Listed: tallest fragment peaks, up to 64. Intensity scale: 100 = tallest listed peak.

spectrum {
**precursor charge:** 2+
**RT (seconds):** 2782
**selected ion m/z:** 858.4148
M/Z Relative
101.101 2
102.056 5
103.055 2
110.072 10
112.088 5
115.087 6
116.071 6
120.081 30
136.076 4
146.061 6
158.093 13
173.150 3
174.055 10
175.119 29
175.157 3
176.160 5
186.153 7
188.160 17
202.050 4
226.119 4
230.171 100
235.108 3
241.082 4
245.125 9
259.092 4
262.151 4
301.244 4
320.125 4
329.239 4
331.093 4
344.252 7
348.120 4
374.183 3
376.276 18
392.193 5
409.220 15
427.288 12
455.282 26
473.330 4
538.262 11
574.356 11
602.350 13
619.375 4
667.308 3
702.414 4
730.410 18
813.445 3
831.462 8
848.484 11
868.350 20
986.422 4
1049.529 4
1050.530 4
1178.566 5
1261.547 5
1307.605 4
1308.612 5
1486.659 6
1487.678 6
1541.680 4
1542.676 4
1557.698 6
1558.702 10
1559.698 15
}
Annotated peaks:
mz,ion
175.119,y1 +R
262.151,y2 +S
409.220,y3 +F
538.262,y4 +E
667.308,y5 +E
986.422,y7 +TW[Dioxidation]
1261.547,y9 +FQ
455.282,b2 +[TMT6plex]-PQ
602.350,b3 +F
730.410,b4 +Q
831.462,b5 +T
1049.529,b6 +W[Dioxidation]
1178.566,b7 +E
1307.605,b8 +E
158.093,y1-17
245.125,y2-17
392.193,y3-17
868.350,y6-17
813.445,b5-18
427.288,a2
574.356,a3
702.414,a4
235.108,int(FS)
241.082,int(EE-18)
259.092,int(EE)
320.125,int(TW[Dioxidation])
348.120,int(W[Dioxidation]E)
102.056,imm. E
112.088,imm. R-17
120.081,imm. F
230.171,tag ion
1050.530,b6 isotope
1308.612,b8 isotope
Suggested sequence: [TMT6plex]-PQFQTW[Dioxidation]EEFSR
Confidence: high, 90%
Also possible: none
PTMs: a TMT 6/10/11-plex tag on the N-terminus and dioxidation on W6
Formula: C75[13C]4H111N18[15N]O24
Calculated monoisotopic mass: 1714.8154 Da
Explained intensity: 67%
Bonds covered: 9 of 10
Species: Mus musculus
Stretches of unproven order: P1-Q2

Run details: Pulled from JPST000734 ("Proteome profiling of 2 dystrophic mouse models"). The sample was taken from Mus musculus. Sample details: strain: C57BL/6 background; material: tibialis anterior muscle; health: mixed: healthy and Duchenne muscular dystrophy models; time: 80 weeks of age; multiplexed genotypes: wild type, mdx, mdx52 (3 mice each); fraction: IEF fraction 54. Digestion: trypsin. MS2 spectra: HCD, acquired on Q Exactive.